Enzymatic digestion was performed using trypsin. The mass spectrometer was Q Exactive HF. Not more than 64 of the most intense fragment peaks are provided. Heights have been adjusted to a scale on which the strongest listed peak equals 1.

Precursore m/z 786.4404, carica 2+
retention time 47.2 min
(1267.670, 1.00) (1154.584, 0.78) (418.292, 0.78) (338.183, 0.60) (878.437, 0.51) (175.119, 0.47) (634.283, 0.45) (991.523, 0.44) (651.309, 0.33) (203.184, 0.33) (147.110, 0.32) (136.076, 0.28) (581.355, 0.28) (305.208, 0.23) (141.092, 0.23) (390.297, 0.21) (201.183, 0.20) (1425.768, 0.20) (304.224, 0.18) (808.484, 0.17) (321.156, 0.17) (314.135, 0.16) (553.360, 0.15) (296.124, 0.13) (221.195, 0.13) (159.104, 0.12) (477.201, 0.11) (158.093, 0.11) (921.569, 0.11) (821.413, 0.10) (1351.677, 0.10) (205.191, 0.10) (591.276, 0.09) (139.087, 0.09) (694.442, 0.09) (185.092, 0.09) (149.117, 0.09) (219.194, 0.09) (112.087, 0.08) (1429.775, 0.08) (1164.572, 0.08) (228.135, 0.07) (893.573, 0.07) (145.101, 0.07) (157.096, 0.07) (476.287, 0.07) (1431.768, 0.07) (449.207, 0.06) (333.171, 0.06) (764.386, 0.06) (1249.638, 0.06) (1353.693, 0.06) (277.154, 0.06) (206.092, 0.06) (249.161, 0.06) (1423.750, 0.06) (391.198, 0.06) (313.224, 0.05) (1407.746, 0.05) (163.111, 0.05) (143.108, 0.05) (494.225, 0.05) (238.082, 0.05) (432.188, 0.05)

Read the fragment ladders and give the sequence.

Precursor m/z = 786.4404, charge = 2+, neutral mass = 1570.866 Da.

y ions in order from the C-terminus, measured from water plus a proton (19.018):
y1 175.119: +156.101 = R
y2 338.183: +163.064 = Y
y? 651.309: +313.126 = an unresolved gap
y? 764.386: +113.077 = L/I
y? 821.413: +57.027 = G
y? 878.437: +57.024 = G
y? 991.523: +113.086 = L/I
y? 1154.584: +163.061 = Y
Spacing between the final y ion and MH+: 417.29 = L/I with the terminal +304.21

Reading from the N-terminal end, the b series starts at a proton (1.007):
b1 418.292: +417.285 = L/I with the terminal +304.21
b2 581.355: +163.063 = Y
b3 694.442: +113.087 = L/I
b? 808.484: +114.042 = a gap consistent with N, or G + G
b? 921.569: +113.085 = L/I

Putting the steps together: [+304.2054]-LYLGGL[gap 313.126]YR. This is not a full sequence. L is written for L/I.

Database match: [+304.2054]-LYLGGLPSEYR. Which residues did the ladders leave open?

313.126: PSE, 313.127 by calculation
Whole peptide: calculated 1570.866 Da, measured 1570.866.

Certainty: very strong
Peak annotations:
| m/z | ion |
|---|---|
| 175.119 | y1 |
| 338.183 | y2 |
| 651.309 | y5 |
| 764.386 | y6 |
| 821.413 | y7 |
| 878.437 | y8 |
| 991.523 | y9 |
| 1154.584 | y10 |
| 418.292 | b1 |
| 581.355 | b2 |
| 694.442 | b3 |
| 808.484 | b5 |
| 921.569 | b6 |
| 158.093 | y1-NH3 |
| 321.156 | y2-NH3 |
| 449.207 | y3-H2O |
| 634.283 | y5-NH3 |
| 390.297 | a1 |
| 553.360 | a2 |
| 893.573 | a6 |
| 157.096 | int. PS-CO |
| 185.092 | int. PS |
| 228.135 | int. LGG |
| 249.161 | int. YL-CO |
| 277.154 | int. YL |
| 296.124 | int. PSE-H2O |
| 314.135 | int. PSE |
| 391.198 | int. YLGG |
| 112.087 | imm(R-NH3) |
| 136.076 | imm(Y) |